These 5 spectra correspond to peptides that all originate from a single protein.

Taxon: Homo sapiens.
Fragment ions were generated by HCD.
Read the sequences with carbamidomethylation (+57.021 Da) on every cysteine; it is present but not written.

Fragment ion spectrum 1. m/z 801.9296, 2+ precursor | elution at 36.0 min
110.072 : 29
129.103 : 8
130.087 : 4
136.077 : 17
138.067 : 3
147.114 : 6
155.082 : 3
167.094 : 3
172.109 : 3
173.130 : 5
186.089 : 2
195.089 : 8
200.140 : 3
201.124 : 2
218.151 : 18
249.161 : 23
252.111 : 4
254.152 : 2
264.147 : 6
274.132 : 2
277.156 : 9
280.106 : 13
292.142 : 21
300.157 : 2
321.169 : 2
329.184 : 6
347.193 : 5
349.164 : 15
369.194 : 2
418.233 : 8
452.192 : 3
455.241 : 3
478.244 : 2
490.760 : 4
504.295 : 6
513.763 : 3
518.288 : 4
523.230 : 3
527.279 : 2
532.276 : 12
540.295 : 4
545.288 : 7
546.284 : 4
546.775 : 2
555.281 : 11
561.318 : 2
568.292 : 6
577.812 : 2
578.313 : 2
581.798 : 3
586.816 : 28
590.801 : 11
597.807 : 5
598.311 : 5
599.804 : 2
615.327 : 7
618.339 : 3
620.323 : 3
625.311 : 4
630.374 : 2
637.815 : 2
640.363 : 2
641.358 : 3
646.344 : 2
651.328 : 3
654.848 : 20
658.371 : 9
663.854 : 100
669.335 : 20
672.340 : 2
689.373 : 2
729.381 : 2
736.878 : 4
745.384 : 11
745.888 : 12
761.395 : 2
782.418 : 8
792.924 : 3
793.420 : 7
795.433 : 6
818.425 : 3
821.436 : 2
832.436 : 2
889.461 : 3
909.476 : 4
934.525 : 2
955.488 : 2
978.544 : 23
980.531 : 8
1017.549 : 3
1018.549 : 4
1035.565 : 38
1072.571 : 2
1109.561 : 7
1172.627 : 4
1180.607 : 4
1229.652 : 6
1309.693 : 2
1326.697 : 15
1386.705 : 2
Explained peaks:
147.114 y1 +K
218.151 y2 +A
347.193 y3 +E
418.233 y4 +A
532.276 y5 +N
669.335 y6 +H
782.418 y7 +I
978.544 y9 +PV
1035.565 y10 +G
518.288 y10^2+
1172.627 y11 +H
586.816 y11^2+
1229.652 y12 +G
615.327 y12^2+
1326.697 y13 +P
663.854 y13^2+
745.384 y14^2+ +Y
277.156 b2 +IY
568.292 b5 +PGH
625.311 b6 +G
821.436 b8 +PV
934.525 b9 +I
129.103 y1-18
130.087 y1-17
200.140 y2-18
201.124 y2-17
329.184 y3-18
651.328 y6-18
1017.549 y10-18
577.812 y11-18^2+
654.848 y13-18^2+
736.878 y14-17^2+
620.323 b12-17^2+
249.161 a2
540.295 a5
792.924 prec-18^2+
793.420 prec-17^2+
155.082 internal PG
167.094 internal GH-28
186.089 internal NA
195.089 internal GH
252.111 internal HN
254.152 internal GPV
292.142 internal PGH
349.164 internal PGHG
452.192 internal HNAE
545.288 internal PGHGPV
561.318 internal PVIHN
110.072 immonium H
136.077 immonium Y
578.313 y11-18^2+ isotope
745.888 y14^2+ isotope
1018.549 y10-18 isotope
Candidate: IYPGHGPVIHNAEAK (prob. 0.99)

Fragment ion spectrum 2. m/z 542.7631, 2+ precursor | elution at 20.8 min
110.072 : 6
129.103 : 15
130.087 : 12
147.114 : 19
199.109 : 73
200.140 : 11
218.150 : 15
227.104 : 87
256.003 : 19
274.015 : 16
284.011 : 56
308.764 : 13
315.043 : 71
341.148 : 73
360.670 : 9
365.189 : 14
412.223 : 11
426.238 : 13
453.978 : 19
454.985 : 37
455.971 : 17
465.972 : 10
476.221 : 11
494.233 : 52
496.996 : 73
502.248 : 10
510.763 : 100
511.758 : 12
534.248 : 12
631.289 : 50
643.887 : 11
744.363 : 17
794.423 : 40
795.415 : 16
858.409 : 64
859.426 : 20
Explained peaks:
147.114 y1 +K
218.150 y2 +A
365.189 y3 +M[Oxidation]
494.233 y4 +E
631.289 y5 +H
744.363 y6 +L
858.409 y7 +N
227.104 b2 +PE
341.148 b3 +N
360.670 b6^2+ +LHE
129.103 y1-18
130.087 y1-17
200.140 y2-18
476.221 y4-18
794.423 y7-64
199.109 a2
510.763 prec-64^2+
534.248 prec-17^2+
110.072 immonium H
Candidate: PENLHEM[Oxidation]AK (prob. 0.99)

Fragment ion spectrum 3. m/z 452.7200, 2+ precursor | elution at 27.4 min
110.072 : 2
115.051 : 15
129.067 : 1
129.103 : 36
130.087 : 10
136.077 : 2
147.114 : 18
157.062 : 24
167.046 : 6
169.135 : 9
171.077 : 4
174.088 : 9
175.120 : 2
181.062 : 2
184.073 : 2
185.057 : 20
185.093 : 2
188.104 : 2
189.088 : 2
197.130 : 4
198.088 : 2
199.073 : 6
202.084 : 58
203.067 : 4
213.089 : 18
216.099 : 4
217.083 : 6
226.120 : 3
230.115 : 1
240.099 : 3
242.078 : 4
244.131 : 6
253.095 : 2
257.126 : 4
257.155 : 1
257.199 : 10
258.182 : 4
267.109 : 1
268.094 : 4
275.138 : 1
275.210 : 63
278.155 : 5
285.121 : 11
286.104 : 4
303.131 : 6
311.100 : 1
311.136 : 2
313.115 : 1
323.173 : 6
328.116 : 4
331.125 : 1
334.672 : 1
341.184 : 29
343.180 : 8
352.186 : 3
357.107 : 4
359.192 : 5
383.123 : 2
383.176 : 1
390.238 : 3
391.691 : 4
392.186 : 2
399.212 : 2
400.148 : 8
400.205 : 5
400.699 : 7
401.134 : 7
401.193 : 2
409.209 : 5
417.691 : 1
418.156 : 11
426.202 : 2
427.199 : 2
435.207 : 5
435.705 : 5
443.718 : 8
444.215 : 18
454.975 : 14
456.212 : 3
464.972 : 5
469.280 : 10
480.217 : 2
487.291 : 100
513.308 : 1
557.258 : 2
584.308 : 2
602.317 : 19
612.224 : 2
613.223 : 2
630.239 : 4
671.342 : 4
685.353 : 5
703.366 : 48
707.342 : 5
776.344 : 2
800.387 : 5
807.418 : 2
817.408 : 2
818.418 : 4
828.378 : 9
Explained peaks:
147.114 y1 +K
275.210 y2 +K
390.238 y3 +D
487.291 y4 +P
602.317 y5 +D
703.366 y6 +T
352.186 y6^2+
817.408 y7 +N
409.209 y7^2+
202.084 b2 +SN
303.131 b3 +T
418.156 b4 +D
630.239 b6 +PD
129.103 y1-18
130.087 y1-17
257.199 y2-18
258.182 y2-17
469.280 y4-18
584.308 y5-18
685.353 y6-18
343.180 y6-18^2+
800.387 y7-17
400.205 y7-18^2+
400.699 y7-17^2+
184.073 b2-18
185.057 b2-17
285.121 b3-18
286.104 b3-17
400.148 b4-18
401.134 b4-17
612.224 b6-18
174.088 a2
275.138 a3
443.718 prec-18^2+
444.215 prec-17^2+
185.093 internal DP-28
188.104 internal NT-28
189.088 internal TD-28
198.088 internal NT-18
199.073 internal TD-18
213.089 internal DP
216.099 internal NT
217.083 internal TD
244.131 internal DK
313.115 internal NTD-18
328.116 internal DPD
331.125 internal NTD
341.184 internal PDK
456.212 internal DPDK
Candidate: SNTDPDKK (prob. 0.90)

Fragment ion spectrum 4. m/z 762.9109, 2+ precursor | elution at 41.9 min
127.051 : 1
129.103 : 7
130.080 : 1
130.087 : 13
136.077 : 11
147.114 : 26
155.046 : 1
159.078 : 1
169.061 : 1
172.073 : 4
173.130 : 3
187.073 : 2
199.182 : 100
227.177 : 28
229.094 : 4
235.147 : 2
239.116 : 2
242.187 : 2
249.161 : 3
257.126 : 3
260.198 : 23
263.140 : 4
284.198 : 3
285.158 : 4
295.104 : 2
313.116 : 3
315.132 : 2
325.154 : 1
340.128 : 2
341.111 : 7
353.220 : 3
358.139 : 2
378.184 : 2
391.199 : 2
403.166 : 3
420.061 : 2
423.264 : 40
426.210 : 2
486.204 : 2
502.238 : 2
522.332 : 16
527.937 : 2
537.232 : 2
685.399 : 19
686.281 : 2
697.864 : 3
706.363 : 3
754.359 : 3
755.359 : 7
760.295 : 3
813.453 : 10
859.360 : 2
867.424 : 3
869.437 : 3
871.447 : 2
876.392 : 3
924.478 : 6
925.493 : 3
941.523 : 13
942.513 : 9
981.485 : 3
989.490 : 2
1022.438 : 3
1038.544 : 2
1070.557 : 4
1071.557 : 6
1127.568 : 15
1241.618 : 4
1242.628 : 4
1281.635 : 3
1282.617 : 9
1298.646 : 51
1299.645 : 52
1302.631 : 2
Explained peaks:
147.114 y1 +K
260.198 y2 +L
423.264 y3 +Y
522.332 y4 +V
685.399 y5 +Y
813.453 y6 +Q
941.523 y7 +Q
1070.557 y8 +E
1127.568 y9 +G
1241.618 y10 +N
1298.646 y11 +G
706.363 y12^2+ +I
227.177 b2 +II
284.198 b3 +G
129.103 y1-18
130.087 y1-17
242.187 y2-18
924.478 y7-17
1281.635 y11-17
697.864 y12-17^2+
199.182 a2
159.078 internal GE-28
169.061 internal GE-18
172.073 internal GN
187.073 internal GE
229.094 internal GNG
235.147 internal YV-28
257.126 internal QQ
263.140 internal YV
285.158 internal IGN
315.132 internal GEQ
358.139 internal GNGE
391.199 internal QYV
136.077 immonium Y
1242.628 y10 isotope
1299.645 y11 isotope
Candidate: IIGNGEQQYVYLK (prob. 0.99)

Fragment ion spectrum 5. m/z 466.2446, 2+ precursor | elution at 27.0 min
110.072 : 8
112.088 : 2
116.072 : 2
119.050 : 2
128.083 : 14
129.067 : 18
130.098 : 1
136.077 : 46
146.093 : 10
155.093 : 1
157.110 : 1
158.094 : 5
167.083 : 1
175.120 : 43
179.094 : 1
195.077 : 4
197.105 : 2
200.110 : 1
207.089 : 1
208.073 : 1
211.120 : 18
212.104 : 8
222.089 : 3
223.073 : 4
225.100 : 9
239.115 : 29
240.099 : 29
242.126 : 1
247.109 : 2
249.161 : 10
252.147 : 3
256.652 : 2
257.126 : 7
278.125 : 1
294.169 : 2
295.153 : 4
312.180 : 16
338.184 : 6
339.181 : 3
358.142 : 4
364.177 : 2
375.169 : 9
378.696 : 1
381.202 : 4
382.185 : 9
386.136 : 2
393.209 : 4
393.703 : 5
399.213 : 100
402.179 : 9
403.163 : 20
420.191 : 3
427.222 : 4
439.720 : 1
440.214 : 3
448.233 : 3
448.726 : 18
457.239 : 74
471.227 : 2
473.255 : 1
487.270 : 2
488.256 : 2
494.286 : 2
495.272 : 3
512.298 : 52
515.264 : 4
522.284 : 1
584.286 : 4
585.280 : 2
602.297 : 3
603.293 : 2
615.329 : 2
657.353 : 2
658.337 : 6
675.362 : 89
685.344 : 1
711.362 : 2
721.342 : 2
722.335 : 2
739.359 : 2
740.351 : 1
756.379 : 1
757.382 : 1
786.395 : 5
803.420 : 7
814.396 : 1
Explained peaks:
175.120 y1 +R
312.180 y2 +H
399.213 y3 +S
512.298 y4 +I
256.652 y4^2+
675.362 y5 +Y
338.184 y5^2+
803.420 y6 +Q
257.126 b2 +QQ
420.191 b3 +Y
157.110 y1-18
158.094 y1-17
294.169 y2-18
295.153 y2-17
381.202 y3-18
382.185 y3-17
494.286 y4-18
495.272 y4-17
657.353 y5-18
658.337 y5-17
786.395 y6-17
393.209 y6-18^2+
393.703 y6-17^2+
239.115 b2-18
240.099 b2-17
402.179 b3-18
403.163 b3-17
515.264 b4-18
602.297 b5-18
739.359 b6-18
457.239 prec-18^2+
197.105 internal SH-28
207.089 internal SH-18
225.100 internal SH
110.072 immonium H
112.088 immonium R-17
136.077 immonium Y
Candidate: QQYISHR (prob. 0.99)

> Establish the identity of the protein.
Endoribonuclease LACTB2 (LACTB2, Q53H82).

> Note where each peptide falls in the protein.
IIGNGEQQYVYLK (113-125), IYPGHGPVIHNAEAK (195-209), QQYISHR (211-217), PENLHEMAK (250-258), SNTDPDKK (276-283).

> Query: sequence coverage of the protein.
Out of 288 residues, 52; that is 18%.